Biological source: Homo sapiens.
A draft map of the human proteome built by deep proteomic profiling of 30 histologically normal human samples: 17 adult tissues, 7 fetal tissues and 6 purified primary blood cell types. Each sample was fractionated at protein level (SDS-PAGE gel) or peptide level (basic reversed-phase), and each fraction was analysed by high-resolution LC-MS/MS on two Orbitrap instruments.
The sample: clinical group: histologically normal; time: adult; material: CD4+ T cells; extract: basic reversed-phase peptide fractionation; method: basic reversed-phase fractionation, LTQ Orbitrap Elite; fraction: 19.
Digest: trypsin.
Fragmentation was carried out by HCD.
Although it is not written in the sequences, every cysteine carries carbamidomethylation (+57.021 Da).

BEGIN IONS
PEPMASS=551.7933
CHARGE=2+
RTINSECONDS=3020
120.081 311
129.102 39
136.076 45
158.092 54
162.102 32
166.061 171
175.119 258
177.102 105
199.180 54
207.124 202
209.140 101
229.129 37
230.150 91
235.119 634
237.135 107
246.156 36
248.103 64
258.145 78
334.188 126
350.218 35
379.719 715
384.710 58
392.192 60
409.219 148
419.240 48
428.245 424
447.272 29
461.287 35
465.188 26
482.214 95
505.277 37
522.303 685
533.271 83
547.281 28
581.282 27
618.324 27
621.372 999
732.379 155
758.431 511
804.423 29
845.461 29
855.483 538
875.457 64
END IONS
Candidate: [+43.0058]-GFPHVIYAR (confidence 99%)
Mods: carbamylation on the N-terminus; Calculated monoisotopic mass: 1101.5720 Da; Bonds covered: 7 of 8; Protein match: Mothers against decapentaplegic homolog 4 (SMAD4, Q13485)
Ion assignments: imm(F) = 120.08 | imm(Y) = 136.08 | y1-NH3 = 158.09 | y1 = 175.12 | internal PH-CO = 207.12 | internal HV-CO = 209.14 | y2-NH3 = 229.13 | internal PH = 235.12 | internal HV = 237.14 | y2 = 246.16 | b2 = 248.10 | internal PHV = 334.19 | internal HVI = 350.22 | y6^2+ = 379.72 | y3-NH3 = 392.19 | y3 = 409.22 | y7^2+ = 428.25 | internal PHVI = 447.27 | b4 = 482.21 | y4-NH3 = 505.28 | y4 = 522.30 | b5 = 581.28 | y5 = 621.37 | y6 = 758.43 | y7 = 855.48